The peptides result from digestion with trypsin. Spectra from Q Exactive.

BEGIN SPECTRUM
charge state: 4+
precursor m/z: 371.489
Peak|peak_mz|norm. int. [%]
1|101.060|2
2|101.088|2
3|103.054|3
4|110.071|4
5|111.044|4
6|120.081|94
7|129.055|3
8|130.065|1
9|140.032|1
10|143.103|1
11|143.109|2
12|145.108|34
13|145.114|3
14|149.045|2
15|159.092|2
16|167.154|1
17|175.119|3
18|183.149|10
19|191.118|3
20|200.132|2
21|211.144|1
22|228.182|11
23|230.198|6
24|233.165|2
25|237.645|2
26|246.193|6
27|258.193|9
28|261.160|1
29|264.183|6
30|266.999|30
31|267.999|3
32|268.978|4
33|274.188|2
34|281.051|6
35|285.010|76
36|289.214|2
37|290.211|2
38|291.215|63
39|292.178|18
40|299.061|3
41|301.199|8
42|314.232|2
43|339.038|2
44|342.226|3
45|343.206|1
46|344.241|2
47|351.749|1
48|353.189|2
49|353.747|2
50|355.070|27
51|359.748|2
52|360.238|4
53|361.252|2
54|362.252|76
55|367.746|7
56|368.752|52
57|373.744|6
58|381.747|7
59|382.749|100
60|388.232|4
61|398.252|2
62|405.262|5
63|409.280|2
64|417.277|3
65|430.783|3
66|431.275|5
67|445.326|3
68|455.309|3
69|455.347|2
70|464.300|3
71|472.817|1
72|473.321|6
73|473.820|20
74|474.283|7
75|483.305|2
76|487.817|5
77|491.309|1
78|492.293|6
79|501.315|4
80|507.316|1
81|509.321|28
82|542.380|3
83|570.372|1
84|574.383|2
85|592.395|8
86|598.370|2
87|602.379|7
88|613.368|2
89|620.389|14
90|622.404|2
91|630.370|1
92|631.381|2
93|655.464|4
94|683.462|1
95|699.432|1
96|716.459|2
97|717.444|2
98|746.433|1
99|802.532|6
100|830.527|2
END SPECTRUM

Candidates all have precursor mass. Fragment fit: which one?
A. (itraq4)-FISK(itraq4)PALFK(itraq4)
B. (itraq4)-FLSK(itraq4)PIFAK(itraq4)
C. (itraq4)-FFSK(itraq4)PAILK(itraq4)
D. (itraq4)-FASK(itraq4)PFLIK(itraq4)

Candidate B. Compare the matched b and y ions: 8 for A, 10 for B, 2 for C and 2 for D.

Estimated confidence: very high, 99%
Fragment annotation: imm(F) = 120.08 | whole tag = 145.11 | int. PI-CO = 183.15 | int. PI = 211.14 | int. IF-CO = 233.17 | int. IF = 261.16 | a1 = 264.18 | y1-NH3 = 274.19 | y1 = 291.22 | b1 = 292.18 | int. SK(itraq4)-H2O = 342.23 | y2-H2O = 344.24 | int. SK(itraq4) = 360.24 | y2 = 362.25 | b4-H2O^2 = 373.74 | b4^2 = 382.75 | b2 = 405.26 | b5^2 = 431.28 | int. LSK(itraq4)-H2O = 455.31 | a3 = 464.30 | int. LSK(itraq4) = 473.32 | b3-H2O = 474.28 | b6^2 = 487.82 | y3-H2O = 491.31 | b3 = 492.29 | y3 = 509.32 | int. LSK(itraq4)P = 570.37 | y4 = 622.40